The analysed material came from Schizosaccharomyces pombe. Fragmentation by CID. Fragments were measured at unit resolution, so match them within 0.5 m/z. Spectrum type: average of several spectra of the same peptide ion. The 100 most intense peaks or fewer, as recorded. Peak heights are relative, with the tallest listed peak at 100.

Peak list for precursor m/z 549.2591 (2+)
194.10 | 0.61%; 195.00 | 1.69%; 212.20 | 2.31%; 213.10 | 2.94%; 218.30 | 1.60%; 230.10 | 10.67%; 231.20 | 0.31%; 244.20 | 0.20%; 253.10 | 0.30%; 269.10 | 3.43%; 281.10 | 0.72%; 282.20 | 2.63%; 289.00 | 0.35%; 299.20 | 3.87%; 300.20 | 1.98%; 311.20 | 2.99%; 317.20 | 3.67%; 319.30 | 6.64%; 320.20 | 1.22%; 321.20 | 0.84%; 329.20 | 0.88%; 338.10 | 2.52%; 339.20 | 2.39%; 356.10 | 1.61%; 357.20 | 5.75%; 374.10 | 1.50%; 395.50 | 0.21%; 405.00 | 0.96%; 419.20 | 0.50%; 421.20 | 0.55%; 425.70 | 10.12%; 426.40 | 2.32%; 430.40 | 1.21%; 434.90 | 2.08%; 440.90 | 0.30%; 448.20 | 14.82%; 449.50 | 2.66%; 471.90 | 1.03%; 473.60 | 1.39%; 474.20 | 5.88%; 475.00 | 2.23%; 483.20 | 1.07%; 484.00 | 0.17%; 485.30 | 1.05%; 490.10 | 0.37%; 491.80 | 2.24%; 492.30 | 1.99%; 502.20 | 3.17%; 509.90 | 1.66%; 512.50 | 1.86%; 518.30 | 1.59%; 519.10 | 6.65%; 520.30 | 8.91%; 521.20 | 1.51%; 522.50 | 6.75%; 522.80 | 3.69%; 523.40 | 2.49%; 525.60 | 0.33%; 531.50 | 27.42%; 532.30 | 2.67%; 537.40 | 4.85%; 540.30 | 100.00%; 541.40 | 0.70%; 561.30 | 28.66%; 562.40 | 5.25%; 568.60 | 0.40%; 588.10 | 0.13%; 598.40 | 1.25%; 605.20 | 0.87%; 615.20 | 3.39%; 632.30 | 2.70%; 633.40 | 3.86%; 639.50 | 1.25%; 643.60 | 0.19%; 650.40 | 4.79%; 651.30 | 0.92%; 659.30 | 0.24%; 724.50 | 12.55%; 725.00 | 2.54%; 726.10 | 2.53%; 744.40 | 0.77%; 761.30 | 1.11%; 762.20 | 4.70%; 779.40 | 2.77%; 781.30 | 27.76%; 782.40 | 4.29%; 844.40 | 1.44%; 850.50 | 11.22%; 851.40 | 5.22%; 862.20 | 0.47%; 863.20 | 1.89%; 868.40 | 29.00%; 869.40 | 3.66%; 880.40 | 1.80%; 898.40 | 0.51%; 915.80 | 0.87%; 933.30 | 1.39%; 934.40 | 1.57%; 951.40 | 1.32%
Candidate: DNSGYIETAK (confidence 99%)
PTMs: none; Elemental formula: C46H72N12O19; Monoisotopic mass: 1096.5037 Da; Cleavages seen: 7 of 9; Taxon: Schizosaccharomyces pombe; Residues the ladder does not order: T8-K10
Ions assigned:
| m/z | ion |
|---|---|
| 319.30 | y3+ |
| 448.20 | y4+ |
| 561.30 | y5+ |
| 724.50 | y6+ |
| 781.30 | y7+ |
| 868.40 | y8+ |
| 434.90 | y8++ |
| 491.80 | y9++ |
| 230.10 | b2+ |
| 317.20 | b3+ |
| 537.40 | b5+ |
| 650.40 | b6+ |
| 779.40 | b7+ |
| 850.50 | y8-H2O+ |
| 425.70 | y8-H2O++ |
| 212.20 | b2-H2O+ |
| 213.10 | b2-NH3+ |
| 299.20 | b3-H2O+ |
| 357.20 | b4-NH3+ |
| 519.10 | b5-H2O+ |
| 520.30 | b5-NH3+ |
| 632.30 | b6-H2O+ |
| 633.40 | b6-NH3+ |
| 540.30 | parent-H2O++ |
| 521.20 | b5-NH3+ 13C |
| 562.40 | y5+ 13C |
| 651.30 | b6+ 13C |
| 782.40 | y7+ 13C |
| 869.40 | y8+ 13C |